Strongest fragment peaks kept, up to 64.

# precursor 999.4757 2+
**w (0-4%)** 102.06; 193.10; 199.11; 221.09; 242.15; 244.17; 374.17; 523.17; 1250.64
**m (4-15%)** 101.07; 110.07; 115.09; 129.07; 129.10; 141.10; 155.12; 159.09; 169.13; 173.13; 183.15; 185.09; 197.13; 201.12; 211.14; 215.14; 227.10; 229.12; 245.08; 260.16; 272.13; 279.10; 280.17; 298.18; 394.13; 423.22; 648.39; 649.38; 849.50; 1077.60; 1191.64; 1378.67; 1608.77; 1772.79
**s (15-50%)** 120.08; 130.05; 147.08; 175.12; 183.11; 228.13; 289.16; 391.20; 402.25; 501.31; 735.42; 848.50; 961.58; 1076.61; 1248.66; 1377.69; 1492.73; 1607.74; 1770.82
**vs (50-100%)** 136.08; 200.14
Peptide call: NIYDDEGN(deam)DLLSFVINR
Match probability: 98%
Modified residues: deamidation on N8
Elemental formula: C87H132N22O32
Calculated monoisotopic mass: 1996.9378 Da
Mass error: -0.5 ppm
Matched intensity: 70%
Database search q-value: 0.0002
Precursor neutral mass: 1996.937 Da
Residues whose order the peaks leave open: N1-I2
Fragment assignments: 102.06 Imm-E | 120.08 Imm-F | 136.08 Imm-Y | 173.13 LS-CO internal | 175.12 y1 | 183.11 LS-H2O internal | 200.14 a2 | 201.12 LS internal | 228.13 b2 | 229.12 DL internal | 245.08 DE internal | 272.13 y2-NH3 | 279.10 YD internal | 289.16 y2 | 374.17 b3-NH3 | 391.20 b3 | 394.13 YDD internal | 402.25 y3 | 501.31 y4 | 523.17 YDDE internal | 648.39 y5 | 735.42 y6 | 848.50 y7 | 961.58 y8 | 1076.61 y9 | 1191.64 y10 | 1248.66 y11 | 1377.69 y12 | 1492.73 y13 | 1607.74 y14 | 1770.82 y15

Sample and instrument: Species: Drosophila melanogaster. Peptides were produced with trypsin as the protease. For these measurements the instrument was Q Exactive and fragmentation was done by HCD.